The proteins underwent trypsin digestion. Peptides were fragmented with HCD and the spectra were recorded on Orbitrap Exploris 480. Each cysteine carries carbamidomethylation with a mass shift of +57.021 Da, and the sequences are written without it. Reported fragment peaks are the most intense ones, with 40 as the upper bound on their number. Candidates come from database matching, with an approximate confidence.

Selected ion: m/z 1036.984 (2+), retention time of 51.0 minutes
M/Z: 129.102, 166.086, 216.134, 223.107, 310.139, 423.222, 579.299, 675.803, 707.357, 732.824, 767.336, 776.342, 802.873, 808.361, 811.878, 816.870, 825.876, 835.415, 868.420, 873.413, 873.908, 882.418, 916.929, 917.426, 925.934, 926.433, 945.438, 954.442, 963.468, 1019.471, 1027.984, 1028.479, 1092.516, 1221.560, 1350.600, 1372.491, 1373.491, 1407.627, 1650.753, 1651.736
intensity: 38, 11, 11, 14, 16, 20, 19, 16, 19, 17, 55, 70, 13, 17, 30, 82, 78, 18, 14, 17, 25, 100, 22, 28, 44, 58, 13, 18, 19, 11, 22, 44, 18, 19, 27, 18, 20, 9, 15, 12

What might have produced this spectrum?
KQGQHQQQEEEGGSVLSGF 0.99

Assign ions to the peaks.
166.086: y1, 223.107: y2, 310.139: y3, 423.222: y4, 579.299: b5, 675.803: b11++, 707.357: b6, 732.824: b13++, 767.336: b14-H2O++, 776.342: b14++, 816.870: b15-H2O++, 825.876: b15++, 835.415: b7, 873.413: b16-H2O++, 873.908: b16-NH3++, 882.418: b16++, 916.929: b17-H2O++, 917.426: b17-NH3++, 925.934: b17++, 926.433: b17++ isotope, 945.438: b18-H2O++, 954.442: b18++, 963.468: b8, 1027.984: precursor-H2O++, 1028.479: precursor-NH3++, 1092.516: b9, 1221.560: b10, 1350.600: b11, 1407.627: b12, 1650.753: b15

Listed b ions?
b5, b6, b7, b8, b9, b10, b11, b12, b13, b14, b15, b16, b17 and b18.

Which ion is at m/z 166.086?
m/z 166.086, ion y1, the last residue (F), charge 1+.

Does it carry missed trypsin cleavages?
The enzyme failed to cut after K1, giving a count of 1.

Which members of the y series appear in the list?
y1, y2, y3 and y4.